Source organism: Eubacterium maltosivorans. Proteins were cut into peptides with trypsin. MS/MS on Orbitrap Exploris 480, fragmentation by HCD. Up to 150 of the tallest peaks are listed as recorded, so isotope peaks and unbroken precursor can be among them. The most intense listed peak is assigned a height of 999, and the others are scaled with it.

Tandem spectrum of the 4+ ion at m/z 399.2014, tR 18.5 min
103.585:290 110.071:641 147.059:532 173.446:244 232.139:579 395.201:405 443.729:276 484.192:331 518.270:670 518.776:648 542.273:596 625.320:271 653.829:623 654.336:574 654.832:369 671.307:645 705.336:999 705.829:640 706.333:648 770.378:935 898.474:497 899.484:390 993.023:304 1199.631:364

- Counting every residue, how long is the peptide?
  A total of 14 residues.

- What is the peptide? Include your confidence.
  LACGDVHKVEFYGR
Match probability: 99%

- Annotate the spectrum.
  imm. H = 110.071; y2+ = 232.139; y3+ = 395.201; y8++ = 518.270; y8++ isotope = 518.776; y4+ = 542.273; y10++ = 625.320; y11++ = 653.829; y11++ isotope = 654.336; y11++ 2nd isotope = 654.832; y5+ = 671.307; y12++ = 705.336; y6+ = 770.378; y7+ = 898.474; y7+ isotope = 899.484

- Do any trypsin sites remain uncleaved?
  Number missed: 1, directly after K8.

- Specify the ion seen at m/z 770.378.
  m/z 770.378 is due to y6+, that is, the last 6 residues (VEFYGR), charge 1+.